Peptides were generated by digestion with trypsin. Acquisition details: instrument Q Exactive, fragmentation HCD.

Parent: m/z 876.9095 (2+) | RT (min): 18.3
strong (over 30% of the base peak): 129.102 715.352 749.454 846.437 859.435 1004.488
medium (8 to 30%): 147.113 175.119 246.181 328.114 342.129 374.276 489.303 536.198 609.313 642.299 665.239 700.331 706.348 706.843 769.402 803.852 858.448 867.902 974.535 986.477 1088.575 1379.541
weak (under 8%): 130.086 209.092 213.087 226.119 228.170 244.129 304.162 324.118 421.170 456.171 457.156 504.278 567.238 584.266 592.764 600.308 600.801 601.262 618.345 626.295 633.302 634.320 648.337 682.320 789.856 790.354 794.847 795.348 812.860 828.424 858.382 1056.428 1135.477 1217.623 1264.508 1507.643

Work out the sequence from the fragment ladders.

The precursor m/z of 876.9095 at charge 2+ translates to a neutral mass of 1751.804 Da.

y-ion ladder, read starting at the C-terminus, from H2O plus a proton (19.018):
y1 147.113: +128.095 = K
y2 246.181: +99.068 = V
y3 374.276: +128.095 = K
y4 489.303: +115.027 = D
y5 618.345: +129.042 = E
y7 846.437: +228.092 = a gap, perhaps D + L/I, or E + V, or M + P, or N + N
y8 974.535: +128.098 = K
y9 1088.575: +114.040 = N
y10 1217.623: +129.048 = E
From: last y ion; to: whole peptide (MH+); difference: 535.19 = residues left unassigned

In the b series, reading runs from the N-terminus and begins at a proton (1.007):
b2 209.092: +208.085 = a gap, perhaps A + H
b3 324.118: +115.026 = D
b4 421.170: +97.052 = P
b5 536.198: +115.028 = D
b6 665.239: +129.041 = E
b? 1135.477: +470.238 = residues left unassigned
b? 1264.508: +129.031 = E
b? 1379.541: +115.033 = D
b? 1507.643: +128.102 = K
From the last b ion to the whole peptide (MH+ - H2O): 227.16 = a gap, perhaps A + R, or K + V

Reading, N- to C-terminus: <208.085>DPDENK<228.092>EDKVK (unresolved stretches are given as masses).

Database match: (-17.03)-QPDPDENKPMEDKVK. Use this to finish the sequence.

- (-17.03)-QP: calculated 208.085, observed 208.085
- PM: calculated 228.093, observed 228.092
Peptide mass: 1751.804 Da (calculated).

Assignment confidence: confident, 99%
What each peak is:
715.352 → y12 2+
846.437 → y7
129.102 → y1-H2O
536.198 → b5
803.852 → b14 2+
867.902 → precursor-H2O 2+
1379.541 → b12
246.181 → y2
374.276 → y3
1088.575 → y9
609.313 → y10 2+
706.843 → y12-NH3 2+
342.129 → internal-PDE
328.114 → internal-DPD
147.113 → y1
489.303 → y4
700.331 → internal-PMEDKV
706.348 → y12-H2O 2+
974.535 → y8
665.239 → b6
213.087 → internal-PD
456.171 → internal-PDEN
601.262 → internal-PMEDK
1264.508 → b11
1507.643 → b13
1217.623 → y10
600.308 → y10-H2O 2+
795.348 → b14-NH3 2+
584.266 → internal-PDENK
244.129 → internal-DK
130.086 → y1-NH3
794.847 → b14-H2O 2+
457.156 → internal-DPDE
828.424 → y7-H2O
421.170 → b4
324.118 → b3
209.092 → b2
228.170 → y2-H2O
618.345 → y5
1135.477 → b10
600.801 → y10-NH3 2+